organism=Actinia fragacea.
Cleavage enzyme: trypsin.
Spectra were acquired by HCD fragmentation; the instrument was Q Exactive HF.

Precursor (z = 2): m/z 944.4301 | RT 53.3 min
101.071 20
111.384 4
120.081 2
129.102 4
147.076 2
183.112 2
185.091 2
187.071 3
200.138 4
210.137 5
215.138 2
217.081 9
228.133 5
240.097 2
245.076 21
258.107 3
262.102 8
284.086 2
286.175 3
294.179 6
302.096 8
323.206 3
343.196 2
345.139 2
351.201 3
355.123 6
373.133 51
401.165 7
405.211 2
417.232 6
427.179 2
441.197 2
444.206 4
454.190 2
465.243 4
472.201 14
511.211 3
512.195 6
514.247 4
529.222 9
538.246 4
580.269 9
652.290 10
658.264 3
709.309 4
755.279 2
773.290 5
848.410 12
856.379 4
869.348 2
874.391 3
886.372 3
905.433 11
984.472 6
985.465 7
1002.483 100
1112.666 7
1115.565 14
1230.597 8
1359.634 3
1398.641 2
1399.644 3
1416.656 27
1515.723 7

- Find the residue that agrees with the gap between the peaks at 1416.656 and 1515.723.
  It works out to 99.067, which fits valine (V) (residue mass 99.068).

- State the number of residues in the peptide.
  17 residues in total.

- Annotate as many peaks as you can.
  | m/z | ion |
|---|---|
| 101.071 | Imm-Q |
| 120.081 | Imm-F |
| 129.102 | y1-H2O |
| 187.071 | int(GE) |
| 200.138 | int(QV-CO) |
| 217.081 | a2 |
| 228.133 | int(QV) |
| 240.097 | int(EQ-H2O) |
| 245.076 | b2 |
| 258.107 | int(EQ) |
| 284.086 | int(GED-H2O) |
| 294.179 | y2 |
| 302.096 | int(GED) |
| 345.139 | a3 |
| 351.201 | int(PGPV) |
| 355.123 | b3-H2O |
| 373.133 | b3 |
| 401.165 | int(VGED) |
| 405.211 | y3-H2O |
| 444.206 | a4 |
| 454.190 | b4-H2O |
| 465.243 | int(PGPVN) |
| 472.201 | b4 |
| 511.211 | b5-H2O |
| 512.195 | b5-NH3 |
| 529.222 | b5 |
| 538.246 | y4 |
| 580.269 | int(PGPVND) |
| 652.290 | y5 |
| 658.264 | b6 |
| 755.279 | b7-H2O |
| 773.290 | b7 |
| 848.410 | y7 |
| 869.348 | b8-NH3 |
| 886.372 | b8 |
| 905.433 | y8 |
| 984.472 | y9-H2O |
| 985.465 | y9-NH3 |
| 1002.483 | y9 |
| 1115.565 | y10 |
| 1230.597 | y11 |
| 1359.634 | y12 |
| 1398.641 | y13-H2O |
| 1399.644 | y13-H2O 13C |
| 1416.656 | y13 |
| 1515.723 | y14 |

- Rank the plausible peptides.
  DEQVGEDLPGPVNDEFK
Conf.: 99%

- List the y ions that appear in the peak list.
  y2, y4, y5, y7, y8, y9, y10, y11, y12, y13 and y14.

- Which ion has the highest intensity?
  Identity of m/z 1002.483: y9 - the last 9 residues (PGPVNDEFK), charge 1+.

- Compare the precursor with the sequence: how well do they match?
  The m/z calculates to 944.4340, so the error is -4.1 ppm.

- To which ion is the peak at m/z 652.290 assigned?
  m/z 652.290 = y5; the last 5 residues (NDEFK), charge 1+.